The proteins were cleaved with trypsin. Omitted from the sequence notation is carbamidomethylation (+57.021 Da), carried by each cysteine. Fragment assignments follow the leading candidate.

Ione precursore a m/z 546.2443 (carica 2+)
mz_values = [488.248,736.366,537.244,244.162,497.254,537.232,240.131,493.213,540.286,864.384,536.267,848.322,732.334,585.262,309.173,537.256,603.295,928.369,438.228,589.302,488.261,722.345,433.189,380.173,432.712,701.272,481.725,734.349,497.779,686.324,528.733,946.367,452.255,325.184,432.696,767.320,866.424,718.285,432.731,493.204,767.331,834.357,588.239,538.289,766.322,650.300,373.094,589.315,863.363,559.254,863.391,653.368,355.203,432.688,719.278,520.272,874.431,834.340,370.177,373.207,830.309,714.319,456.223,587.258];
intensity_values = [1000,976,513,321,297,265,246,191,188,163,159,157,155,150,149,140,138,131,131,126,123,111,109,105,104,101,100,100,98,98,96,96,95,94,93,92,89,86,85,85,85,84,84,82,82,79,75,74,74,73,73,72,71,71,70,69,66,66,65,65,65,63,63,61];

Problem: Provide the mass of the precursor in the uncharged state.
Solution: 1090.474 Da, the result of (m/z minus 1.00728) times 2.

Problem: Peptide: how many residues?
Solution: Its length is 8 residues.

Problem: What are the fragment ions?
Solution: [(244.16, "y2 +PK"), (373.21, "y3 +E"), (520.27, "y4 +F"), (834.34, "y6 +FS[Phospho]"), (481.73, "y7^2+ +K"), (719.28, "b5"), (848.32, "b6 +E"), (355.20, "y3-H2O"), (589.30, "y5-H3PO4"), (736.37, "y6-H3PO4"), (432.73, "y7-H3PO4^2+"), (240.13, "b2-H2O"), (701.27, "b5-H2O"), (830.31, "b6-H2O"), (497.25, "parent-H3PO4^2+"), (537.24, "parent-H2O^2+")]

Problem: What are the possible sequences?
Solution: EKFS[Phospho]FEPK - almost certain, 99%